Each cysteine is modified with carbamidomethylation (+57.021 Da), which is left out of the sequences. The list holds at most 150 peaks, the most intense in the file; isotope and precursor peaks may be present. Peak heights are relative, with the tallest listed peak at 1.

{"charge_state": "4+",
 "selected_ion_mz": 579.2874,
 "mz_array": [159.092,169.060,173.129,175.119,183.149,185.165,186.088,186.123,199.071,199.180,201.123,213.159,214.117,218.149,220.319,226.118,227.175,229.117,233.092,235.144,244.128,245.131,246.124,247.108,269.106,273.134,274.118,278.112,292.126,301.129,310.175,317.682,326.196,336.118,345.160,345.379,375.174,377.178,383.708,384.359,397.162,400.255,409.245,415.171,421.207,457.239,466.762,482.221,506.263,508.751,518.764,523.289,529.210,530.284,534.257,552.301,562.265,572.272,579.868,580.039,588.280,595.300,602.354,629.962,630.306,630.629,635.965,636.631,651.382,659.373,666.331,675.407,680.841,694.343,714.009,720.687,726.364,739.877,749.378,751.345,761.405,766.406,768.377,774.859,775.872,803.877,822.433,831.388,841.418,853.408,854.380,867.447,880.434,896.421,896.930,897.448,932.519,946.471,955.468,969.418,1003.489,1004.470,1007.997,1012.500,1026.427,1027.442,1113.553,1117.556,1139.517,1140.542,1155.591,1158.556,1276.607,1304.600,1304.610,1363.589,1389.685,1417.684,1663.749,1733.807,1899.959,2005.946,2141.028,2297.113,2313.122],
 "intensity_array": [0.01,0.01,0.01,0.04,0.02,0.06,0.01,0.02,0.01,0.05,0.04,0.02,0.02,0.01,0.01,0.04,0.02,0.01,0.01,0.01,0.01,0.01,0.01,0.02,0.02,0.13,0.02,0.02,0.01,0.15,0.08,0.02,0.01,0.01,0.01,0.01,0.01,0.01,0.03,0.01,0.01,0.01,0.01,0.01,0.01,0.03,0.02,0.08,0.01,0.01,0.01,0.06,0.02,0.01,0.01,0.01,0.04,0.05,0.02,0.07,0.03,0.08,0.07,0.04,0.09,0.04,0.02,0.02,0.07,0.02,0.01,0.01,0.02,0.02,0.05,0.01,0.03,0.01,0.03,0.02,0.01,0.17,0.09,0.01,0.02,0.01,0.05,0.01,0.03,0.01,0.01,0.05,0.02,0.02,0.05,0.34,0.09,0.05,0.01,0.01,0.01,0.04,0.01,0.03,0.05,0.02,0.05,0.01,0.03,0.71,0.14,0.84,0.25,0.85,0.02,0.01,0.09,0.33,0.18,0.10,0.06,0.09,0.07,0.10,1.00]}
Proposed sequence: HYNGGVLRDEYIMDKNVYK
How sure: 0.99
Modified residues: none
Elemental formula: C103H156N28O31S
Bond coverage: 12 of 18
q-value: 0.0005
Source protein: Uncharacterized protein (NEMVEDRAFT_v1g247512, A7SUN8)
Location: 300-318
Species: Nematostella vectensis
Neutral mass: 2313.120 Da
Peak identities:
- 310.175: y2
- 409.245: y3
- 523.289: y4
- 651.382: y5
- 326.196: y5++
- 766.406: y6
- 383.708: y6++
- 897.448: y7
- 1899.959: y16
- 726.364: y18+++
- 301.129: b2
- 415.171: b3
- 529.210: b5
- 1012.500: b9
- 1304.600: b11
- 1417.684: b12
- 774.859: b13++
- 1663.749: b14
- 896.421: b15++
- 635.965: b16+++
- 506.263: y4-NH3
- 317.682: y5-NH3++
- 749.378: y6-NH3
- 1155.591: y9-H2O
- 397.162: b3-H2O
- 880.434: b8-NH3
- 562.265: b10-H2O++
- 273.134: a2
- 1276.607: a11
- 1389.685: a12
- 214.117: int(GGV)
- 377.178: int(NVY)
- 457.239: int(DKNV)

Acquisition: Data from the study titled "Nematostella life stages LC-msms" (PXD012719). This one is from Nematostella vectensis. Proteolytic enzyme: trypsin. The spectra were recorded on Q Exactive. The peak lists were processed by MaxQuant, which moves fragments of known charge to their 1+ m/z.